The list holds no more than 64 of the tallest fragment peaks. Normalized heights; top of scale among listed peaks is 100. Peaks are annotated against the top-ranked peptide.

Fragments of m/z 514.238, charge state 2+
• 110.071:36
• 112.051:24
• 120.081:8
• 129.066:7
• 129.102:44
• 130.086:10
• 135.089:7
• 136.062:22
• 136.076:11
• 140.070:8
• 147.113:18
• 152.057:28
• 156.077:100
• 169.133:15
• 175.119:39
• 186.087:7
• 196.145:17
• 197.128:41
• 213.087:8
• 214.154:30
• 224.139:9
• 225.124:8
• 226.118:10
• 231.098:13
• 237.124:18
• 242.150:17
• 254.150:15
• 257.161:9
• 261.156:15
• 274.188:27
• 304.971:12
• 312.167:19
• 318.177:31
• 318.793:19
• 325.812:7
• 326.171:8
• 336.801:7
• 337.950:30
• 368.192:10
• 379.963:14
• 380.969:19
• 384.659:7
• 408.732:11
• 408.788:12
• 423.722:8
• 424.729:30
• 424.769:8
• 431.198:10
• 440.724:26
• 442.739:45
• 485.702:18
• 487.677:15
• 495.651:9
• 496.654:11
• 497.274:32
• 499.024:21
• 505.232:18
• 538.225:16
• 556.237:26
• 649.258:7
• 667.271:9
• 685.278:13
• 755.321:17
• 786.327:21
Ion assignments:
y1: 156.08
imm H: 110.07
a2: 214.15
y5: 556.24
y7: 786.33
y3: 312.17
precursor-H2O^2: 505.23
b2: 242.15
b7-H2O: 755.32
y5-H2O: 538.23
y6: 685.28
y6-H2O: 667.27
b2-H2O: 224.14
b2-NH3: 225.12
b3-NH3: 326.17
y7-H2O^2: 384.66
Leading candidate: QLTEEDGVH [secure]
Mods: none
Theoretical neutral mass: 1026.4618 Da
Bond coverage: 5 of 8
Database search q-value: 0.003

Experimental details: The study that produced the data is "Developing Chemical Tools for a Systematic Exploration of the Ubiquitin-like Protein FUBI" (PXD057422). The sample derives from Homo sapiens. Conditions of this sample: strain: HEK293T; material: cell lysate pulldown; extract: neutravidin affinity pulldown. Proteins were cut into peptides with trypsin. Tandem mass spectra were obtained on Orbitrap Exploris 480. Where isotope peaks gave a fragment's charge, it was converted to its singly charged m/z.